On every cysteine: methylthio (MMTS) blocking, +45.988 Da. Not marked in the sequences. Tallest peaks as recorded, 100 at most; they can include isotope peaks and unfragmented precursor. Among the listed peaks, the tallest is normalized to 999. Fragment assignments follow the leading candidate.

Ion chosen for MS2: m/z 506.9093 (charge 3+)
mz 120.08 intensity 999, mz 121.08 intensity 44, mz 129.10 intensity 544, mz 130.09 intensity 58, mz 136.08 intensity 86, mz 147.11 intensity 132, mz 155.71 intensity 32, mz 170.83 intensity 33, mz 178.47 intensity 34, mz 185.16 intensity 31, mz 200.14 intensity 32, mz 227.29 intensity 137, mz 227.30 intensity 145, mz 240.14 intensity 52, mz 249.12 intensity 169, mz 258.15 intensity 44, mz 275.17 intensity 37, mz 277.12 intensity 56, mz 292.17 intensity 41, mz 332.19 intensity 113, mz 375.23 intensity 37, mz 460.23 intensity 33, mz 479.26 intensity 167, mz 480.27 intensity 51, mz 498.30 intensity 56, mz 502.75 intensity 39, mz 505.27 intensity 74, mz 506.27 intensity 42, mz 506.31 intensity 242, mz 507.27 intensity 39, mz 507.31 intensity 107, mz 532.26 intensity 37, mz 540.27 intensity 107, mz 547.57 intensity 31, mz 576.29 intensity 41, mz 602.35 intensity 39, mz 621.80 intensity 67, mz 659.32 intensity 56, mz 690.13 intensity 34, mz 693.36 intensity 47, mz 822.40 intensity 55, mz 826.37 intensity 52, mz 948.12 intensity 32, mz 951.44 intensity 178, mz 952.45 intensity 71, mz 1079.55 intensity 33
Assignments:
| m/z | ion |
|---|---|
| 147.11 | y1 +K |
| 275.17 | y2 +Q |
| 332.19 | y3 +G |
| 479.26 | y4 +F |
| 240.14 | y4²⁺ |
| 693.36 | y6 +DV |
| 822.40 | y7 +E |
| 951.44 | y8 +E |
| 1079.55 | y9 +K |
| 540.27 | y9²⁺ |
| 621.80 | y10²⁺ +Y |
| 277.12 | b2 +FE |
| 826.37 | b6 |
| 129.10 | y1-H2O |
| 130.09 | y1-NH3 |
| 258.15 | y2-NH3 |
| 249.12 | a2 |
| 292.17 | YK internal |
| 120.08 | immonium F |
| 136.08 | immonium Y |
| 121.08 | immonium F iso1 |
| 480.27 | y4 iso1 |
| 952.45 | y8 iso1 |
Peptide candidates:
  FEYKEEDVFGQK 0.99
Formula: C70H99N15O23; Calculated mass: 1517.7038 Da; Error: +1.5 ppm; Explained intensity: 70%; Bond coverage: 9 of 11; Observed mass: 1517.706 Da; Order not fixed by the main ion series: F1-E2, D7-V8

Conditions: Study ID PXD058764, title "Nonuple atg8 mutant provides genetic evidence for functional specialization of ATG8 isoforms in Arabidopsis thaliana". Organism of origin: Arabidopsis thaliana. The sample: strain: Col-0; material: seedlings, 7-day-old; extract: streptavidin pull-down of biotinylated proteins, on-bead trypsin digest. The proteins had been digested by trypsin. For these measurements the instrument was Orbitrap Exploris 480 and fragmentation was done by HCD.